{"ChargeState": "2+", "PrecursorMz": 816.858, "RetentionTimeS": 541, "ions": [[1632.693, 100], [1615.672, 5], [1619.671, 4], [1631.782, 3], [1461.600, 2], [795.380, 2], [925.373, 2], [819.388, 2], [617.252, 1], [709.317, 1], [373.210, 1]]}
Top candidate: ATDINGHNGDC(+57.02)TVMK, low
Ions assigned:
- b7+, 709.317

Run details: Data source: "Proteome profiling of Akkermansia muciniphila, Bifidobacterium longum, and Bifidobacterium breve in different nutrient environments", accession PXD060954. The sample derives from Akkermansia muciniphila ATCC BAA-835. Cell pellets lysed in 8 M urea, reduced, FASP alkylation and trypsin digestion, C18 ZipTip desalting; nanoElute C18 (25 cm Aurora) separation on a timsTOF Pro in positive DDA-PASEF mode; spectral counting (NSAF) quantification. Conditions of this sample: strain: ATCC BAA-835; treatment: monoculture; medium: BHI base medium; material: cell pellet; time: 24 h. Proteolysis: trypsin. Acquisition was done on timsTOF Pro.